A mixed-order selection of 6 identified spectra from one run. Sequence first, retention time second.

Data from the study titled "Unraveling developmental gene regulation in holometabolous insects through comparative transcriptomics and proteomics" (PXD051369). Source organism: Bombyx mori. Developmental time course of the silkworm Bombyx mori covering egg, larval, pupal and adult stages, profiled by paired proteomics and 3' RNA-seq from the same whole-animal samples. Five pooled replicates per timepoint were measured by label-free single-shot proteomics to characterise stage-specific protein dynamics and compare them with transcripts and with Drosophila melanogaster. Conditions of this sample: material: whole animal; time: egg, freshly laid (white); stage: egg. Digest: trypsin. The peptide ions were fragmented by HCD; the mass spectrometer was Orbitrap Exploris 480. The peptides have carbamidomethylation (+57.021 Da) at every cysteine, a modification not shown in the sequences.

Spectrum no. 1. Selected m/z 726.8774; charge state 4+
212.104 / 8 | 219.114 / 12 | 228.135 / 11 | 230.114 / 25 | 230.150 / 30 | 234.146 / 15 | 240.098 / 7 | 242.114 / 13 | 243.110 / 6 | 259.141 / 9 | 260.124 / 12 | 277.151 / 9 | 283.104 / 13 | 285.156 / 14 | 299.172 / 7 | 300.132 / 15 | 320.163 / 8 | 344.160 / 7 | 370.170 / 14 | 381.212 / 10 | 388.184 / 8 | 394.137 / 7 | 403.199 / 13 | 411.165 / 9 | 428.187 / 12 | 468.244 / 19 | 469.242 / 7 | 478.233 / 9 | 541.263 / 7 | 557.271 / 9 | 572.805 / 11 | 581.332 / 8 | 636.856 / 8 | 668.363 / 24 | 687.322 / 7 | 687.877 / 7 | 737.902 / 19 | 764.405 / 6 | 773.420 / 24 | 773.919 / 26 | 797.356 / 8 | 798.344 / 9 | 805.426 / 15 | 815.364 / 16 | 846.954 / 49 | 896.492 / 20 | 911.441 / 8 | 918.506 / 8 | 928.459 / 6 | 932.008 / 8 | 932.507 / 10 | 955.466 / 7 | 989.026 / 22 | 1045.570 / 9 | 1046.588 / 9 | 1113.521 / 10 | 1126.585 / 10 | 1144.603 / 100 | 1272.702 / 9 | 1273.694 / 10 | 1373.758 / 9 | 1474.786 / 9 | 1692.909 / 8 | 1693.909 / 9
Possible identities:
1. SATQGNQQINAVFATTKPEIHSLSFSK | 99%
Fragment annotation: int. TQ-H2O 212.104, int. FA 219.114, int. IN 228.135, int. TQ 230.114, int. TK 230.150, y2 234.146, b3-H2O 242.114, int. NQ 243.110, b3 260.124, int. NAV 285.156, int. INA 299.172, int. QGN 300.132, int. FAT 320.163, b4-H2O 370.170, y3 381.212, b4 388.184, int. QGNQ 428.187, y4 468.244, y10++ 572.805, y5 581.332, y11++ 636.856, y6 668.363, y13++ 737.902, y14-H2O++ 764.405, y14++ 773.420, y14++ iso1 773.919, b8-H2O 797.356, b8-NH3 798.344, y7 805.426, b8 815.364, y15++ 846.954, y16++ 896.492, y8 918.506, b9 928.459, y17++ 932.008, y17++ iso1 932.507, y18++ 989.026, y19++ 1045.570, b11 1113.521, y10-H2O 1126.585, y10 1144.603, y11 1272.702, y12 1373.758, y13 1474.786, y15 1692.909, y15 iso1 1693.909
Elution time: 87.7 minutes

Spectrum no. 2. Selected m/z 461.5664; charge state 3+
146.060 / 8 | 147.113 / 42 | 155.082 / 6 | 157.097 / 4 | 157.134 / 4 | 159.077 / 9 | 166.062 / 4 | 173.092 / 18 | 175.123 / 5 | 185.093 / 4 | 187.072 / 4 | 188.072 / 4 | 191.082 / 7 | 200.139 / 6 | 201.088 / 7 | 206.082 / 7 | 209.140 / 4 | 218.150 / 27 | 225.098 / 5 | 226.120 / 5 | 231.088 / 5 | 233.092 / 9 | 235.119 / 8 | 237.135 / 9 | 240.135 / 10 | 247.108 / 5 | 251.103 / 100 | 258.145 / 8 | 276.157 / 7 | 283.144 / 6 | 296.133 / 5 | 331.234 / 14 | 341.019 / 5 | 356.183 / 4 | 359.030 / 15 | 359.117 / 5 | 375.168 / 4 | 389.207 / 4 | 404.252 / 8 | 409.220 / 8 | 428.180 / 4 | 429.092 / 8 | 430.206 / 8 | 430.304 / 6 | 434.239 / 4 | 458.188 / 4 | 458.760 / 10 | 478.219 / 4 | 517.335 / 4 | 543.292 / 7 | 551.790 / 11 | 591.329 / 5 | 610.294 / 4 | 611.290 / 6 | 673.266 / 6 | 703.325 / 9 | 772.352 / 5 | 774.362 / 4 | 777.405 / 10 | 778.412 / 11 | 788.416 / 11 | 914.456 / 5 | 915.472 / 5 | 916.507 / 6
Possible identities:
1. HSAILSAPQSDEK | 90%
Fragment annotation: y1 147.113, b2 225.098, y2-H2O 258.145, y2 276.157, b3 296.133, b4 409.220, y4 478.219, b6-H2O 591.329, y6 703.325, y7 774.362
Elution time: 39.4 minutes

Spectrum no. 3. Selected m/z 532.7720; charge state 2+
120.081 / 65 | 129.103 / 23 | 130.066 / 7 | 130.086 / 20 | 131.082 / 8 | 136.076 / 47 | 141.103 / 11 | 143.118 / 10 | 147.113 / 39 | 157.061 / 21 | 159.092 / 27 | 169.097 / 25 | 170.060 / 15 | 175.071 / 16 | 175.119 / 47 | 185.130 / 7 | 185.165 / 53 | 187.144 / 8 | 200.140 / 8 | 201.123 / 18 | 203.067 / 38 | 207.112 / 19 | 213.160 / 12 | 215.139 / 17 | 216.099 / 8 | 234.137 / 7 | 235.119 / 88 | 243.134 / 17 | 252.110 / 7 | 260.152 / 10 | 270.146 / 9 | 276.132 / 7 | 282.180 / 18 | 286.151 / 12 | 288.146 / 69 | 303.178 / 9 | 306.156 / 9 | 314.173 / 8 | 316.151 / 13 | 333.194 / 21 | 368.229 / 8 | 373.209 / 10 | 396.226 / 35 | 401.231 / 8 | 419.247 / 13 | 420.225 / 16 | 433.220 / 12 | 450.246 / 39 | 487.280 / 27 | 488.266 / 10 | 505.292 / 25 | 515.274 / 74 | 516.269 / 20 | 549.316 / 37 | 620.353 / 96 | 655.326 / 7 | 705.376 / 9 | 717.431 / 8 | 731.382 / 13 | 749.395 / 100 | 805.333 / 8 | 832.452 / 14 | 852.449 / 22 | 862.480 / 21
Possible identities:
1. SDIEAVFQR | 99%
Fragment annotation: Imm-F 120.081, a2 175.071, y1 175.119, b2 203.067, y2-NH3 286.151, y2 303.178, int. IEA 314.173, b3 316.151, y3-NH3 433.220, y3 450.246, y4 549.316, y5 620.353, y6-H2O 731.382, y6 749.395, y7 862.480
Elution time: 71.9 minutes

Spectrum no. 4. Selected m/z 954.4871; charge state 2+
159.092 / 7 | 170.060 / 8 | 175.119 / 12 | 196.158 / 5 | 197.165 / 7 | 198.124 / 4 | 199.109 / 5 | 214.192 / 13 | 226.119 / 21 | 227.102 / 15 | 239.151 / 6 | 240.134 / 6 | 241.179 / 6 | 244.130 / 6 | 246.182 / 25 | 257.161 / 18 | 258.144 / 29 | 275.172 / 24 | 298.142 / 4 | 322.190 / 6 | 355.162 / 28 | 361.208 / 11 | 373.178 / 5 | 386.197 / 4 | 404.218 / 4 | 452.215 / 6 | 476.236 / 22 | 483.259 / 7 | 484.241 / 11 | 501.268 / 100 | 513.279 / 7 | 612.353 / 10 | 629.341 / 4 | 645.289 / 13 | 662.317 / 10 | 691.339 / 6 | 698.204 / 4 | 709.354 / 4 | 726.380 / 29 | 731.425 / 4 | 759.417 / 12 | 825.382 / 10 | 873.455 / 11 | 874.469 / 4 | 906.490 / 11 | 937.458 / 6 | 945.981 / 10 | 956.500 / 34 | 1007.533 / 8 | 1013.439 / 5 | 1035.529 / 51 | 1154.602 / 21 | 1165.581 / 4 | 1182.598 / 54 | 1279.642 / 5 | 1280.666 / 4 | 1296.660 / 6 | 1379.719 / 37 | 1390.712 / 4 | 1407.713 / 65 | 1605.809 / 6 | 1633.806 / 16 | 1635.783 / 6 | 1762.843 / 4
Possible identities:
1. RVQEVFFEFPQPEQK | 99%
Fragment annotation: int. PQ-CO 198.124, int. PE-CO 199.109, int. PQ 226.119, int. PE 227.102, b2-NH3 239.151, y2-H2O 257.161, y2-NH3 258.144, y2 275.172, int. QPE 355.162, y3 404.218, int. PQPE 452.215, y4-H2O 483.259, y4-NH3 484.241, y4 501.268, b4 513.279, b5 612.353, y6-NH3 709.354, y6 726.380, a6 731.425, b6 759.417, y7 873.455, b7 906.490, p-NH3++ 945.981, a8 1007.533, b8 1035.529, a9 1154.602, b9-NH3 1165.581, b9 1182.598, b10 1279.642, a11 1379.719, b11 1407.713, a13 1605.809, b13 1633.806, y13-NH3 1635.783
Elution time: 92.0 minutes

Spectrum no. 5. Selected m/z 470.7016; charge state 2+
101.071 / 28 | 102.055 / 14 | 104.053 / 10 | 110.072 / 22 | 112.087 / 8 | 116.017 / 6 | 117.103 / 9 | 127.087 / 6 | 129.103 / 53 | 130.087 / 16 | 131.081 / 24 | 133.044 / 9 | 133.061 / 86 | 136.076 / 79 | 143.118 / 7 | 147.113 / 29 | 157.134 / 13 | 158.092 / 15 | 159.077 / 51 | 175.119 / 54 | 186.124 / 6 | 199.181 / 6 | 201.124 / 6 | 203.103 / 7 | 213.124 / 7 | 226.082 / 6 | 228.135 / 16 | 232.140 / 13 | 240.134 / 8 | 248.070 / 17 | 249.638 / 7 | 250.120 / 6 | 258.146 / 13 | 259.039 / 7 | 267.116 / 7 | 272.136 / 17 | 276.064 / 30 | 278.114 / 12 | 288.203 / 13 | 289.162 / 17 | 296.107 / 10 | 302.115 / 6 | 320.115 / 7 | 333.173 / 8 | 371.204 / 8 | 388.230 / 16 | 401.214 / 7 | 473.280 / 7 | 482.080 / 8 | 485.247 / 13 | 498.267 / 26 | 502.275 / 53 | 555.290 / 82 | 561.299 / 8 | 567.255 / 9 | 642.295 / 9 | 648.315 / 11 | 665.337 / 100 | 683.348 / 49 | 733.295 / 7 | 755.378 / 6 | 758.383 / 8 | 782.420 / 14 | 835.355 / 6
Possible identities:
1. DCYNVNR | 95%
Fragment annotation: Imm-R-NH3 112.087, Imm-C(cam) 133.044, Imm-Y 136.076, y1-NH3 158.092, y1 175.119, a2 248.070, y2-NH3 272.136, b2 276.064, y2 289.162, y5++ 333.173, y3-NH3 371.204, y3 388.230, y4-NH3 485.247, y4 502.275, y5-NH3 648.315, y5 665.337
Elution time: 28.0 minutes

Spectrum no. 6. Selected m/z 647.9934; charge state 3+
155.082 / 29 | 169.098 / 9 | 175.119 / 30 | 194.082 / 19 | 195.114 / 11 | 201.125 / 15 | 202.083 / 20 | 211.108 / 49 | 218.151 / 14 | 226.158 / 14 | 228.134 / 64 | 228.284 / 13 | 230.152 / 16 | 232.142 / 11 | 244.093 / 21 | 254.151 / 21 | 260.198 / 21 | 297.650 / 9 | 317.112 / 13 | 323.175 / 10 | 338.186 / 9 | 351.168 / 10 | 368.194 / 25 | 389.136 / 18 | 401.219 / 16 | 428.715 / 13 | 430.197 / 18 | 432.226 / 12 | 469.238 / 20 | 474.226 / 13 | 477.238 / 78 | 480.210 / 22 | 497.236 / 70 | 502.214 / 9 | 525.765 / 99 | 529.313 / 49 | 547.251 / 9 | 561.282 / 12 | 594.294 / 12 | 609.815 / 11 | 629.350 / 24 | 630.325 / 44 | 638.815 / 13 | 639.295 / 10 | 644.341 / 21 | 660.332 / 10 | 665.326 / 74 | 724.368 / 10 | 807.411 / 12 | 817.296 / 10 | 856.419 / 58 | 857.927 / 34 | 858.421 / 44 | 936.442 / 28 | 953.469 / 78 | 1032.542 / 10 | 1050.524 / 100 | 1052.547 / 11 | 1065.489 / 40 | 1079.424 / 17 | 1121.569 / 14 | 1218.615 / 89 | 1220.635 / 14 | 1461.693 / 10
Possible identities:
1. VQPGVNEPAPPPDDKPER | 99%
Fragment annotation: int. PG 155.082, int. PA 169.098, y1 175.119, int. PP 195.114, b2-NH3 211.108, int. KP 226.158, b2 228.134, int. NE 244.093, int. PGV 254.151, int. PGVN 368.194, y3 401.219, y7++ 428.715, y8++ 477.238, int. PGVNE 497.236, y9++ 525.765, y4 529.313, y10++ 561.282, int. PGVNEP 594.294, y11++ 609.815, y5 644.341, y12-H2O++ 665.326, b7 724.368, y7 856.419, y16++ 857.927, y16++ iso1 858.421, y8-NH3 936.442, y8 953.469, y9 1050.524, y10 1121.569, y11 1218.615, y13 1461.693
Elution time: 43.9 minutes